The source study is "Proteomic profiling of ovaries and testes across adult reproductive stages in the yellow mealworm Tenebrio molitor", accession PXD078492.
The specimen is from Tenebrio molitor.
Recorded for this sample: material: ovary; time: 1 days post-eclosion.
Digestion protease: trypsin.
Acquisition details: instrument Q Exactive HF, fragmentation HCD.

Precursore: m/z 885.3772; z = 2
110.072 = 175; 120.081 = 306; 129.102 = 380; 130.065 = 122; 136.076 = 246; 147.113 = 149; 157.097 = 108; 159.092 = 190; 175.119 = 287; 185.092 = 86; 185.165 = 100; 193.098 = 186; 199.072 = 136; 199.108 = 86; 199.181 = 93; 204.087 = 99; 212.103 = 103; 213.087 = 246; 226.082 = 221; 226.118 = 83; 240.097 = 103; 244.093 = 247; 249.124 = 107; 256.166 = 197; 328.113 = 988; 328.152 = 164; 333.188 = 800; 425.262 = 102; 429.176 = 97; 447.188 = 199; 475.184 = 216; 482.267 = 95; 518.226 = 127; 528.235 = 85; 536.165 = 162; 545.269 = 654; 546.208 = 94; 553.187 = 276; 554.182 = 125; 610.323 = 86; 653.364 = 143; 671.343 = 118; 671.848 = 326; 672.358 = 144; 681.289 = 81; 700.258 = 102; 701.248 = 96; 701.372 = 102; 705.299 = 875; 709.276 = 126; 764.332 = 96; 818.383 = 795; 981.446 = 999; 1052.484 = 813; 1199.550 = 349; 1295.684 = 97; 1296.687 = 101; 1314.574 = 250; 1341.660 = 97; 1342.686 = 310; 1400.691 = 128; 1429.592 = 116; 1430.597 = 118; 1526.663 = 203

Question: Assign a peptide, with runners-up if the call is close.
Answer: ENPDDFAYLC(cam)PDGTR (confidence 0.99)

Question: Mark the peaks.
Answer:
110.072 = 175 unknown; 120.081 = 306 imm. F; 129.102 = 380 unknown; 130.065 = 122 unknown; 136.076 = 246 imm. Y; 147.113 = 149 unknown; 157.097 = 108 unknown; 159.092 = 190 unknown; 175.119 = 287 y1; 185.092 = 86 int. PD-CO; 185.165 = 100 unknown; 193.098 = 186 unknown; 199.072 = 136 unknown; 199.108 = 86 unknown; 199.181 = 93 unknown; 204.087 = 99 unknown; 212.103 = 103 int. NP; 213.087 = 246 int. PD; 226.082 = 221 b2-H2O; 226.118 = 83 unknown; 240.097 = 103 unknown; 244.093 = 247 b2; 249.124 = 107 unknown; 256.166 = 197 unknown; 328.113 = 988 int. PDD; 328.152 = 164 unknown; 333.188 = 800 y3; 425.262 = 102 unknown; 429.176 = 97 unknown; 447.188 = 199 unknown; 475.184 = 216 int. PDDF; 482.267 = 95 unknown; 518.226 = 127 unknown; 528.235 = 85 unknown; 536.165 = 162 unknown; 545.269 = 654 y5; 546.208 = 94 unknown; 553.187 = 276 b5-H2O; 554.182 = 125 unknown; 610.323 = 86 unknown; 653.364 = 143 unknown; 671.343 = 118 unknown; 671.848 = 326 unknown; 672.358 = 144 unknown; 681.289 = 81 unknown; 700.258 = 102 b6-H2O; 701.248 = 96 b6-NH3; 701.372 = 102 unknown; 705.299 = 875 y6; 709.276 = 126 unknown; 764.332 = 96 unknown; 818.383 = 795 y7; 981.446 = 999 y8; 1052.484 = 813 y9; 1199.550 = 349 y10; 1295.684 = 97 unknown; 1296.687 = 101 unknown; 1314.574 = 250 y11; 1341.660 = 97 unknown; 1342.686 = 310 unknown; 1400.691 = 128 unknown; 1429.592 = 116 unknown; 1430.597 = 118 unknown; 1526.663 = 203 y13

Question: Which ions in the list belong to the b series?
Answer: b2.

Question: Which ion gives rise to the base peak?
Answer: What appears at m/z 981.446 is y8, namely the last 8 residues (YLCPDGTR), charge 1+.

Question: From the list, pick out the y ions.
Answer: y1, y3, y5, y6, y7, y8, y9, y10, y11 and y13.

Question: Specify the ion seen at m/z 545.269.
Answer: m/z 545.269, ion y5, the last 5 residues (PDGTR), charge 1+.